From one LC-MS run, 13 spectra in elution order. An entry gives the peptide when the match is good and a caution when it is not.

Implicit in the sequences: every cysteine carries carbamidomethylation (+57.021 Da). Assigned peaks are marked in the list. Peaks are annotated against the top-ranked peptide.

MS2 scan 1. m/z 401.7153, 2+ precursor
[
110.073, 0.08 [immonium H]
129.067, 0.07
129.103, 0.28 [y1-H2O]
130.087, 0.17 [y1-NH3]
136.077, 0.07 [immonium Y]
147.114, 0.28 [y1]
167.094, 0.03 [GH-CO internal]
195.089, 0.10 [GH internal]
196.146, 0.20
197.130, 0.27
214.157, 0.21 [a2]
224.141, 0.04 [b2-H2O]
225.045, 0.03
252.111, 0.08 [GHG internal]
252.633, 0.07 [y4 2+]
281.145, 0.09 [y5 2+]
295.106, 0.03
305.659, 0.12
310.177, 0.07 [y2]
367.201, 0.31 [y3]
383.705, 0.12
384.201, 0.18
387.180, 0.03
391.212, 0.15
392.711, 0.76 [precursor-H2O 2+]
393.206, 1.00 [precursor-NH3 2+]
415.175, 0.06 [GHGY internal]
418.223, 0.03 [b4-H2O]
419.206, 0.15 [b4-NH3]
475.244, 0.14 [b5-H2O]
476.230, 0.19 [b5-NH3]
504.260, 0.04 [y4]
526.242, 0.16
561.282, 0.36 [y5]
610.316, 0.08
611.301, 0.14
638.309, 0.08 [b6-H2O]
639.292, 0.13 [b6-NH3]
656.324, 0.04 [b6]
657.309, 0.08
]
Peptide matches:
1. QIGHGYK (99%)

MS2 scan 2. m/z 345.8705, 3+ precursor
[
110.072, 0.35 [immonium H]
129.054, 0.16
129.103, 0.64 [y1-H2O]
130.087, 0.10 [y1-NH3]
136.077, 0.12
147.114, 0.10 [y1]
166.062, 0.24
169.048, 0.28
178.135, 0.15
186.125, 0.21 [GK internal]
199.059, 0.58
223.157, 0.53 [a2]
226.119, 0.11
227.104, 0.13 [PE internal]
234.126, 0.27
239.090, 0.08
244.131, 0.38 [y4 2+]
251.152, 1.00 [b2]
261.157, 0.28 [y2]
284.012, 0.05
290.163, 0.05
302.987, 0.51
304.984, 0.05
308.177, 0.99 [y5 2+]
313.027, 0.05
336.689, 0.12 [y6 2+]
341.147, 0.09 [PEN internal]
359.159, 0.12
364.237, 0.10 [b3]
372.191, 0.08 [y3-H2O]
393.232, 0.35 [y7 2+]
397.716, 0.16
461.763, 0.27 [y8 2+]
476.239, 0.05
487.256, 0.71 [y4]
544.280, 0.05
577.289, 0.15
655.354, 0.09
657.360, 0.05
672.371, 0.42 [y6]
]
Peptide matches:
1. LHIGKPENK (99%)

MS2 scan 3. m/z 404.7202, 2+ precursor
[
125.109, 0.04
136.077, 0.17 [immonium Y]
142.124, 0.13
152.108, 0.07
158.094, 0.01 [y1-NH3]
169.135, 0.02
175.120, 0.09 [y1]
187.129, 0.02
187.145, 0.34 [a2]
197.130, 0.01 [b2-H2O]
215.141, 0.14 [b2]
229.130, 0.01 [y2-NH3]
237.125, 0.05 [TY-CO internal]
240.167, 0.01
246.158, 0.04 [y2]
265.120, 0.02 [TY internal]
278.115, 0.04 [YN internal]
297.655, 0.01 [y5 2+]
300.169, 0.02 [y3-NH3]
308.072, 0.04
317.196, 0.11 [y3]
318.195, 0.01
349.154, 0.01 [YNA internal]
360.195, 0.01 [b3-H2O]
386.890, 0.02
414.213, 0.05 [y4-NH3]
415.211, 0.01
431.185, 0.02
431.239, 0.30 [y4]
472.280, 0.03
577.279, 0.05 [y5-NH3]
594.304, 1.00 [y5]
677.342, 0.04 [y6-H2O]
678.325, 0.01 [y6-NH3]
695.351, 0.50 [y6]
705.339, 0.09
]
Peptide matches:
1. LTYNAAR (99%)

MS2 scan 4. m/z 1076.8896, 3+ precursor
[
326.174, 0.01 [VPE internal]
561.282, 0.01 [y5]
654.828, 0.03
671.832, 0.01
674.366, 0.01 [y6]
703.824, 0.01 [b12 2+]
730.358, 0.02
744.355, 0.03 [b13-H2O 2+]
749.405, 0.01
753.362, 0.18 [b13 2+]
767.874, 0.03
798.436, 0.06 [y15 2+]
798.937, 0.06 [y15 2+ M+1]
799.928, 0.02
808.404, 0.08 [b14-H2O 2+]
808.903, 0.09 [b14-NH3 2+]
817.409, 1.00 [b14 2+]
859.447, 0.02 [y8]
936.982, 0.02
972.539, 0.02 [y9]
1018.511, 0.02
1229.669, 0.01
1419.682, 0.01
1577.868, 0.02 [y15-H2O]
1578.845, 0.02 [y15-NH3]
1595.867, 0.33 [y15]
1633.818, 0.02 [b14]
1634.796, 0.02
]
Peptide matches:
1. (ac)-RASSTCPLTFENVKVPEANILGQIGHGYK (90%)

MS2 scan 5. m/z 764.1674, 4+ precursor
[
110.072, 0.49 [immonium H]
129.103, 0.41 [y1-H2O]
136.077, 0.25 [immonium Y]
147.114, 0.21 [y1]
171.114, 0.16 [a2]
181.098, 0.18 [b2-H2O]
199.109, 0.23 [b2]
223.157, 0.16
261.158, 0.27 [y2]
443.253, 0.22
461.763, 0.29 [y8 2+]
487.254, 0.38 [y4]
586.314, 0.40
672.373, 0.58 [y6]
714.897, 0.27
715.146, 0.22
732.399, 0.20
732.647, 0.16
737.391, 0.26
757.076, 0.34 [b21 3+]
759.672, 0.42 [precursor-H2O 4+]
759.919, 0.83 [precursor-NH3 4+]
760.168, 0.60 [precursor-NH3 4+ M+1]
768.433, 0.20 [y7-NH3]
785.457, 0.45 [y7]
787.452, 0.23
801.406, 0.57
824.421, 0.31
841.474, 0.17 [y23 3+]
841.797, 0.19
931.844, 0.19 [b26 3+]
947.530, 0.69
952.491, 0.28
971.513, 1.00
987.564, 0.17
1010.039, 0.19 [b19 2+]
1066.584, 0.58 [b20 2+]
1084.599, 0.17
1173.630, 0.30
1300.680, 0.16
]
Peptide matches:
1. PTIGYKGITSFLVDRDTPGLHIGKPENK (90%)

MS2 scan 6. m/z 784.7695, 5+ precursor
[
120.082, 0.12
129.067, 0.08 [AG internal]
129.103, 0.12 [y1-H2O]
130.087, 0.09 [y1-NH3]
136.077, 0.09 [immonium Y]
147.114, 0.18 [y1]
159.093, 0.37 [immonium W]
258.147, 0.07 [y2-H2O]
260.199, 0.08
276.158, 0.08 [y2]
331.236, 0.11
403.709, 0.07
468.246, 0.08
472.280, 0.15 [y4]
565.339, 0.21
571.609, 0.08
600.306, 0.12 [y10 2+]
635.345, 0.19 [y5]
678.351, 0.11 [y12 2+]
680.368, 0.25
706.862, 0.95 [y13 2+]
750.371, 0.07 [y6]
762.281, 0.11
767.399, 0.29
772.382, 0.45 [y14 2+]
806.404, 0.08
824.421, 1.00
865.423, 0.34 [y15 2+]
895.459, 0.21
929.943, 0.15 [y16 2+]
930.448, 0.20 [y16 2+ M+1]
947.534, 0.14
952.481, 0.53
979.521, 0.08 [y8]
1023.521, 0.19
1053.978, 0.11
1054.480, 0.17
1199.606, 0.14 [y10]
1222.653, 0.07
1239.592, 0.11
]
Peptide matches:
1. (ac)-M(ox)AKYYASEIAGQTTSKCIEWMGGVGYTKDYPVEK (90%)

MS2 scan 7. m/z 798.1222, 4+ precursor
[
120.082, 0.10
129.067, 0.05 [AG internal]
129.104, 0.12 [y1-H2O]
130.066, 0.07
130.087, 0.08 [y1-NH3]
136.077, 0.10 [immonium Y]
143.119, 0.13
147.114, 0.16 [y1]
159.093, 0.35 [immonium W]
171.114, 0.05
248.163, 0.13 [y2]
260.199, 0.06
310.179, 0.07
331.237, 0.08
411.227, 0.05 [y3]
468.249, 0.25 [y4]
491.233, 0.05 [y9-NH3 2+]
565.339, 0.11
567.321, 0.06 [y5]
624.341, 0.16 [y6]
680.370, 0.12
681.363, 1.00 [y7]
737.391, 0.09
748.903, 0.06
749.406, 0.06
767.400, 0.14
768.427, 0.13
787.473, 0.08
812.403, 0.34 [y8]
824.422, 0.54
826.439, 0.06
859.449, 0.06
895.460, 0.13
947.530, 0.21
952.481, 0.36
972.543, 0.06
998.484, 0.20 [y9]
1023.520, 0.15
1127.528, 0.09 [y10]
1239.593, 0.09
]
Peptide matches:
1. (carb)-M(ox)AKYYASEIAGQTTSKCIEWMGGVGYTK (90%)

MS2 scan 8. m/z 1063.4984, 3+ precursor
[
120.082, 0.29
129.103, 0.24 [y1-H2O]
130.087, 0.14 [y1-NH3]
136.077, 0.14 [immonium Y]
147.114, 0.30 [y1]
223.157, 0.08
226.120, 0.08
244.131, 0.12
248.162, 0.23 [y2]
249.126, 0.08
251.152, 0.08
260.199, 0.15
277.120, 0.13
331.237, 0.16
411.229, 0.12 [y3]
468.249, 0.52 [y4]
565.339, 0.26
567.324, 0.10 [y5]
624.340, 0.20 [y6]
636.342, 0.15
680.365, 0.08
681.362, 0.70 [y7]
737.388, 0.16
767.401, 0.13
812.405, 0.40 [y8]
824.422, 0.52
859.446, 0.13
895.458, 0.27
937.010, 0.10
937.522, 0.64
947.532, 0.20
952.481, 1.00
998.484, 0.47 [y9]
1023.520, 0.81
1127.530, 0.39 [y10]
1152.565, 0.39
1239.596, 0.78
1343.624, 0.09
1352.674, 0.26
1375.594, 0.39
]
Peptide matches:
1. (ac)-M(ox)AKYYASEIAGQTTSKCIEWMGGVGYTK (90%)

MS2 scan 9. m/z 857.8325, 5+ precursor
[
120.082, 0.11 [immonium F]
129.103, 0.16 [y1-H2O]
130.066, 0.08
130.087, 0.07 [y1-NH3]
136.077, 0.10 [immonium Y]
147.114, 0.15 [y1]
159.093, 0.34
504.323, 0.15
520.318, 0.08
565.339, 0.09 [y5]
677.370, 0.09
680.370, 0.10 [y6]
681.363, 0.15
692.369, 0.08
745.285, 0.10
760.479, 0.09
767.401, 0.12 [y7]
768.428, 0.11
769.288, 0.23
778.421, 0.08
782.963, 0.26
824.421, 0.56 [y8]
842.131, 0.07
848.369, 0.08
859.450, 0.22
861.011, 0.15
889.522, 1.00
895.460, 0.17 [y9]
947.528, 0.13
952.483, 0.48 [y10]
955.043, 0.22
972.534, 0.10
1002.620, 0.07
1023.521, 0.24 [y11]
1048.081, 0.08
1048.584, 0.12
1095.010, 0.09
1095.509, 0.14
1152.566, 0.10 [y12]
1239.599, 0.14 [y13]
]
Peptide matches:
1. (carb)-RKHGTEEQKATYLPQLTTEKVGSFCLSEAGAGSDSFALK (90%)

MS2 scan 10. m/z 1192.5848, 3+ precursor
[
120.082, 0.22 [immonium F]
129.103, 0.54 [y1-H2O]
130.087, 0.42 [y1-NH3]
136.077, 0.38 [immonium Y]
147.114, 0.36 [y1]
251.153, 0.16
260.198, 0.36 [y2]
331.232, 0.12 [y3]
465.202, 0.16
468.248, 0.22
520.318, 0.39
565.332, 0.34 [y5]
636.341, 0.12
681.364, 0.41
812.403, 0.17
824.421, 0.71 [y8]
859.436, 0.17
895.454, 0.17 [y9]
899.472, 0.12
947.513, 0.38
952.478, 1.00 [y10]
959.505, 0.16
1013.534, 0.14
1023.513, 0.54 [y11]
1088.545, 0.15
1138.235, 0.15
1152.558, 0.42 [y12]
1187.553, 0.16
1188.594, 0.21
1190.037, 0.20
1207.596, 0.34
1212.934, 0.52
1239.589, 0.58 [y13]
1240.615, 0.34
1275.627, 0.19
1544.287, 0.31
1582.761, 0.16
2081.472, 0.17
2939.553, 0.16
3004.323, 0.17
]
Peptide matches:
1. (ac)-EQKATYLPQLTTEKVGSFCLSEAGAGSDSFALK (80%)
2. EQK(ac)ATYLPQLTTEKVGSFCLSEAGAGSDSFALK (5%)
The doubt is over which residue is modified.

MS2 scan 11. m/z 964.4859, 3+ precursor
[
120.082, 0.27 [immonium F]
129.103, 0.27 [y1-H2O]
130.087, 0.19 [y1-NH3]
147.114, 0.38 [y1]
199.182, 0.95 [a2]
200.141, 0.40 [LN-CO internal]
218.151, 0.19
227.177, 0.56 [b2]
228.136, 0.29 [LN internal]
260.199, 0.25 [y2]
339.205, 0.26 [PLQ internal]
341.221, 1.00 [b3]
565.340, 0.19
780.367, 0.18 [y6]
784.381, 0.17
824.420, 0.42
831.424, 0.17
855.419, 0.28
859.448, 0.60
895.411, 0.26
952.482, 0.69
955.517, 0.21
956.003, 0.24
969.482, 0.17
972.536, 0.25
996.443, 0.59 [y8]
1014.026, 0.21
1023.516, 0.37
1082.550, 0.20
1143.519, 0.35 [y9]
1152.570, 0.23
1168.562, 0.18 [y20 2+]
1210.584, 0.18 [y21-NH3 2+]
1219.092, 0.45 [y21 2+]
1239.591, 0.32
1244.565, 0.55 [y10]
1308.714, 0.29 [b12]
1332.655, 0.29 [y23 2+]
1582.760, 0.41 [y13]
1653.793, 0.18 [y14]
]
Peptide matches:
1. LLNITNNGIHFAPLQTFTDEEMMIK at M+1 (90%)

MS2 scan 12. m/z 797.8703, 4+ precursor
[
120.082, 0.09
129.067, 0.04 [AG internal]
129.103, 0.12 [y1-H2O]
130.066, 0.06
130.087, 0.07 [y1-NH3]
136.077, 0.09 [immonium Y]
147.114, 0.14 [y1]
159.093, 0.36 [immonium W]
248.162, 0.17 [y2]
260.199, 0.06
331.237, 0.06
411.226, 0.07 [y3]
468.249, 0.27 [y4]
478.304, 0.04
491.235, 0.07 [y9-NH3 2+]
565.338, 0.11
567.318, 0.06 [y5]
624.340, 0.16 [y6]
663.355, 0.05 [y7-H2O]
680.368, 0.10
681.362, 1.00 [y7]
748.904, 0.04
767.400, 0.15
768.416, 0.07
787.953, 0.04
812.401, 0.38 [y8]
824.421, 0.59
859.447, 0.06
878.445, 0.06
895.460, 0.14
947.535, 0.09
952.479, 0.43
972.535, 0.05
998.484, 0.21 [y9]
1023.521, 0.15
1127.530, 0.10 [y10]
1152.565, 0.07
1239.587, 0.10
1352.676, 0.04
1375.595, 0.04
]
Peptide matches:
1. (ac)-M(ox)AKYYASEIAGQTTSKCIEWMGGVGYTK (90%)

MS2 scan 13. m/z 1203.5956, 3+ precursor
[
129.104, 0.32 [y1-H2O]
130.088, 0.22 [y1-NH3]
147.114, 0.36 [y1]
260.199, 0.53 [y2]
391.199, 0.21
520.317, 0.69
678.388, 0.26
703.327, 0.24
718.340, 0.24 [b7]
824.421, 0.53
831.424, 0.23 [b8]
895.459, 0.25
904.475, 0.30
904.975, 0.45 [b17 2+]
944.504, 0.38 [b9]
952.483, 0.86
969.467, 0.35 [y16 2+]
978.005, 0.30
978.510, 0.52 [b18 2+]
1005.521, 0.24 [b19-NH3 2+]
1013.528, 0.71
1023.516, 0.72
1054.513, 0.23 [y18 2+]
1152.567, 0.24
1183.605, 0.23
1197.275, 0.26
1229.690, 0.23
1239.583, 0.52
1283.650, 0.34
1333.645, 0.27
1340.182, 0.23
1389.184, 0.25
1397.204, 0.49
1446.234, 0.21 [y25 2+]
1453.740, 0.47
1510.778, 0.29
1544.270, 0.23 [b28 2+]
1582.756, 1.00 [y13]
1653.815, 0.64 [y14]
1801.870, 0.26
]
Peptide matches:
1. KSSQSEALLNITNN(deam)GIHFAPLQTFTDEEMMIK (55%)
2. KSSQSEALLNITNNGIHFAPLQTFTDEEMMIK at M+1 (25%)
3. KSSQSEALLNITN(deam)NGIHFAPLQTFTDEEMMIK (5%)

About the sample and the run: Material from Homo sapiens was analysed. Fragmentation was done with HCD.